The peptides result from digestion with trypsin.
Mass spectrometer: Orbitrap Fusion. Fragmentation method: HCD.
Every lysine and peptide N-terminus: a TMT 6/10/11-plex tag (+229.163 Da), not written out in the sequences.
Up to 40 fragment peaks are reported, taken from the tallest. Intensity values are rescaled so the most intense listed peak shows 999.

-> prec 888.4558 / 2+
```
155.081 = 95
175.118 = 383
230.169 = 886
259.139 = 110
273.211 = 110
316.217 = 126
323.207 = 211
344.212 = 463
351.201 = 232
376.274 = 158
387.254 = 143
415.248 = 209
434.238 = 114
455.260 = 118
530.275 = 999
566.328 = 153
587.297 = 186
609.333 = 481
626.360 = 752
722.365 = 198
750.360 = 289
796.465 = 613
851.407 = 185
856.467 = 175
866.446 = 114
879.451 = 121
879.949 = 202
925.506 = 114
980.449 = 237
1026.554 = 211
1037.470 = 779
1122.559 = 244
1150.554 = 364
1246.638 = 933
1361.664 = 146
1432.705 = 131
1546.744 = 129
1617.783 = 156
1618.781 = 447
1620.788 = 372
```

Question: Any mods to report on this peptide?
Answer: No.

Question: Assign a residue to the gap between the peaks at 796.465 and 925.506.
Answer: The gap comes to 129.041. The residue that fits is glutamate (E), residue mass 129.043.

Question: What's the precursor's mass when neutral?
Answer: Result 1774.897 Da; calc: (m/z − 1.00728) × 2.

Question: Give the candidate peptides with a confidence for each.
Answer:
- NADGYTEGIPGPVTR	0.99

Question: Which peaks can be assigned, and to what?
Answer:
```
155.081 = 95 int PG
175.118 = 383 y1+
230.169 = 886 cleaved tag
259.139 = 110 y2-NH3+
273.211 = 110 unknown
316.217 = 126 a1+
323.207 = 211 unknown
344.212 = 463 b1+
351.201 = 232 int PGPV
376.274 = 158 unknown
387.254 = 143 a2+
415.248 = 209 b2+
434.238 = 114 unknown
455.260 = 118 y4-NH3+
530.275 = 999 b3+
566.328 = 153 unknown
587.297 = 186 b4+
609.333 = 481 y6-NH3+
626.360 = 752 y6+
722.365 = 198 a5+
750.360 = 289 b5+
796.465 = 613 y8+
851.407 = 185 b6+
856.467 = 175 unknown
866.446 = 114 unknown
879.451 = 121 parent-H2O++
879.949 = 202 parent-NH3++
925.506 = 114 y9+
980.449 = 237 b7+
1026.554 = 211 y10+
1037.470 = 779 b8+
1122.559 = 244 a9+
1150.554 = 364 b9+
1246.638 = 933 y12+
1361.664 = 146 y13+
1432.705 = 131 y14+
1546.744 = 129 unknown
1617.783 = 156 unknown
1618.781 = 447 unknown
1620.788 = 372 unknown
```

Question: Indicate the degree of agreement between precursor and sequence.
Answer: Taking 888.4599 as the calculated m/z, the error equals -4.6 ppm.

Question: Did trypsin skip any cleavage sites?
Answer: No missed sites.

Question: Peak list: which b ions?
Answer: b1, b2, b3, b4, b5, b6, b7, b8 and b9.

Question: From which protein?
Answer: Uncharacterized protein, isoform F (CG12634, M9NF03), residues 291 to 305.